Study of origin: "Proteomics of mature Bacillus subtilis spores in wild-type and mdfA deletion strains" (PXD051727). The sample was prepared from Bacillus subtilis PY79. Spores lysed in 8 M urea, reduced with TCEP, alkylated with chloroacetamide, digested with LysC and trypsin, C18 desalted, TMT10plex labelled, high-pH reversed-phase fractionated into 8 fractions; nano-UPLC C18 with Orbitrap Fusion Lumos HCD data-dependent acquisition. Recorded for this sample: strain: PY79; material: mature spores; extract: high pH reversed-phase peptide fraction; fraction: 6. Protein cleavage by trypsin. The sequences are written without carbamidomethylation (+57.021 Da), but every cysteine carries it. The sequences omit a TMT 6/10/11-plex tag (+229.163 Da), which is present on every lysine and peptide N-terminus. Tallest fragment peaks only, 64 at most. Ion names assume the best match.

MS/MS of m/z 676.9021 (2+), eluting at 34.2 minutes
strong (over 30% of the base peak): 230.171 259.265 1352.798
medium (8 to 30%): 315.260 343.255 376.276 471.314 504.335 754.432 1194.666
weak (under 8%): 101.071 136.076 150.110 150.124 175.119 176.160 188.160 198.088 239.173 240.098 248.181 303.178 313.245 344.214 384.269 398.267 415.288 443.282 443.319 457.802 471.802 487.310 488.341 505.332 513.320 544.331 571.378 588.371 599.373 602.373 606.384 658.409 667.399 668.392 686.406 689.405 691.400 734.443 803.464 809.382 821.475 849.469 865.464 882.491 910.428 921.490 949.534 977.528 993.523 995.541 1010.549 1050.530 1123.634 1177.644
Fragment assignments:
376.276: y1
504.335: y2
667.399: y3
754.432: y4
882.491: y5
1010.549: y6
343.255: b1
471.314: b2
599.373: b3
686.406: b4
849.469: b5
977.528: b6
487.310: y2-NH3
865.464: y5-NH3
993.523: y6-NH3
315.260: a1
443.319: a2
571.378: a3
658.409: a4
821.475: a5
949.534: a6
668.392: prec-NH3++
1352.798: prec
101.071: immonium Q
136.076: immonium Y
230.171: intact tag
ID: LQQSYQK
Confidence: very strong, 99%
Modified residues: only the fixed ones; Chemical formula: C55[13C]8H103N13[15N]2O17; Monoisotopic mass: 1351.7865 Da; Precursor error: +2.3 ppm; Explained intensity: 47%; Bonds covered: 6 of 6; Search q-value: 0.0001; Protein: Uncharacterized protein YusN (yusN, O32180); Residues: 91-97; Precursor neutral mass: 1351.790 Da; Stretches of unproven order: none
Probably mixed in: NVTFTEEQR/2 at m/z 676.85, with y1 175.119, y2 303.178, b2 443.282, b3 544.331, b4 691.400, y6 809.382, y7 910.428, b6 921.490, b7 1050.530